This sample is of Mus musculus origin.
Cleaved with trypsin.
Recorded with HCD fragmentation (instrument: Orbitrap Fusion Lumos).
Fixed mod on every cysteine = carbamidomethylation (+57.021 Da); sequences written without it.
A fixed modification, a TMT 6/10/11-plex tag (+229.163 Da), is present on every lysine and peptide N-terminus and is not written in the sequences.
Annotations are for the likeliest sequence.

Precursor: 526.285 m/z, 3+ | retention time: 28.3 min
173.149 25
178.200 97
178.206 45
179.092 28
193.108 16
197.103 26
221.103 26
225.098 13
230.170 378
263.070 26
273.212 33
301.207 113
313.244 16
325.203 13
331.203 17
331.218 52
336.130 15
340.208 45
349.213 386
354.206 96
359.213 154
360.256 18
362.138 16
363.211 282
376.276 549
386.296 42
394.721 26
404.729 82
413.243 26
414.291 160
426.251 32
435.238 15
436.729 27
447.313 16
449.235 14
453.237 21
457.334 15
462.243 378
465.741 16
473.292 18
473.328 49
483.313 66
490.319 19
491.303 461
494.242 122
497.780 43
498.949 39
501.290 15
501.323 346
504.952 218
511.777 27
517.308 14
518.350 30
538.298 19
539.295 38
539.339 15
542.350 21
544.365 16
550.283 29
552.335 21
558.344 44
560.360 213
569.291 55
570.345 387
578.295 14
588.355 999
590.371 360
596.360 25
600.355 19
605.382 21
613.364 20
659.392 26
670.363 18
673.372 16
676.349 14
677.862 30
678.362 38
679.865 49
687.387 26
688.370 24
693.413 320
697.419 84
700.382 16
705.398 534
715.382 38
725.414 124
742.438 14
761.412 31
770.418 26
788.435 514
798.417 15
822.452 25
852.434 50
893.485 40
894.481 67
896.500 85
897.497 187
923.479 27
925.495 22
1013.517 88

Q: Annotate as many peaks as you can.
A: 376.276 (y1 +K), 491.303 (y2 +D), 590.371 (y3 +V), 705.398 (y4 +D), 852.434 (y5 +M[+15.9949]), 301.207 (b1 +A), 414.291 (b2 +I), 501.323 (b3 +S), 588.355 (b4 +S), 725.414 (b5 +H), 363.211 (b5++), 436.729 (b6++ +M[+15.9949]), 494.242 (b7++ +D), 473.292 (y2-H2O), 687.387 (y4-H2O), 688.370 (y4-NH3), 788.435 (y5-CH4SO), 925.495 (y6-CH4SO), 483.313 (b3-H2O), 570.345 (b4-H2O), 354.206 (b5-H2O++), 923.479 (b7-CH4SO), 273.212 (a1), 386.296 (a2), 473.328 (a3), 560.360 (a4), 697.419 (a5), 504.952 (prec-CH4SO+++), 197.103 (int(SH-CO)), 225.098 (int(SH)), 263.070 (int(M[+15.9949]D)), 362.138 (int(M[+15.9949]DV)), 230.170 (intact tag)

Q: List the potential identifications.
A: AISSHM[+15.9949]DVDK (prob. 99%)

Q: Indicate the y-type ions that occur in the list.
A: y1, y2, y3, y4 and y5.

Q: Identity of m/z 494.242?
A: The m/z 494.242 peak is b7++, meaning the first 7 residues (AISSHMD), charge 2+.

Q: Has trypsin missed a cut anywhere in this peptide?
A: None.